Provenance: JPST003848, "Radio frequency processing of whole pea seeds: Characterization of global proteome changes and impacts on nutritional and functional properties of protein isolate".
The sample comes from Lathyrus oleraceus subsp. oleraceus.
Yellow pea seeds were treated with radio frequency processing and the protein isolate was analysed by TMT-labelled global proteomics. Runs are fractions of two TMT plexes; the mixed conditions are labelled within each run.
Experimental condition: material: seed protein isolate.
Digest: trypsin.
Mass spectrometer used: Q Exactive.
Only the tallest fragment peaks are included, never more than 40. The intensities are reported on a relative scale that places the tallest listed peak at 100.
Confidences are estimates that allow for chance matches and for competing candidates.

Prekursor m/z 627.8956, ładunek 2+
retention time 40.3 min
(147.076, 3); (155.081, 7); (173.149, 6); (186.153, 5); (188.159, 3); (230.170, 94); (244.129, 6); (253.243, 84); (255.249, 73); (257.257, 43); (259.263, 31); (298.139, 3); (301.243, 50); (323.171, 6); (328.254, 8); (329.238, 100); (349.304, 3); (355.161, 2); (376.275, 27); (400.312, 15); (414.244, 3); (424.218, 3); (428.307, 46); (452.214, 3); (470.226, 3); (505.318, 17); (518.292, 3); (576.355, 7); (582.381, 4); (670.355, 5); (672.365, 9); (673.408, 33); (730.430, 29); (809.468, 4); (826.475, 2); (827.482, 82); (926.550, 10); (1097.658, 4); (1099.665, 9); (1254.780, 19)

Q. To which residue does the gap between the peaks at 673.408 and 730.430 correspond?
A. gap=57.022; residue=glycine (G); residue mass=57.021

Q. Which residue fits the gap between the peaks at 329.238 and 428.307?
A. The gap amounts to 99.069; the matching residue is valine (V) at residue mass 99.068.

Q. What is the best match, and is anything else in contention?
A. (+229.16)-VVPGPAEK(+229.16)
Match probability: 99%

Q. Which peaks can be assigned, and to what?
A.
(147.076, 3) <none>; (155.081, 7) <int(PG)>; (173.149, 6) <none>; (186.153, 5) <none>; (188.159, 3) <none>; (230.170, 94) <whole tag>; (244.129, 6) <none>; (253.243, 84) <none>; (255.249, 73) <none>; (257.257, 43) <none>; (259.263, 31) <none>; (298.139, 3) <int(PAE)>; (301.243, 50) <a1>; (323.171, 6) <int(PGPA)>; (328.254, 8) <none>; (329.238, 100) <b1>; (349.304, 3) <none>; (355.161, 2) <int(GPAE)>; (376.275, 27) <y1>; (400.312, 15) <a2>; (414.244, 3) <y6++>; (424.218, 3) <none>; (428.307, 46) <b2>; (452.214, 3) <int(PGPAE)>; (470.226, 3) <none>; (505.318, 17) <y2>; (518.292, 3) <none>; (576.355, 7) <y3>; (582.381, 4) <b4>; (670.355, 5) <none>; (672.365, 9) <none>; (673.408, 33) <y4>; (730.430, 29) <y5>; (809.468, 4) <y6-H2O>; (826.475, 2) <none>; (827.482, 82) <y6>; (926.550, 10) <y7>; (1097.658, 4) <none>; (1099.665, 9) <none>; (1254.780, 19) <p>

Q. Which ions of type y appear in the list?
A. y1, y2, y3, y4, y5, y6 and y7.

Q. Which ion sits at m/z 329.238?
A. The peak at m/z 329.238 is assigned to b1, which represents the first residue (V), charge 1+.

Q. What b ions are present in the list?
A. b1, b2 and b4.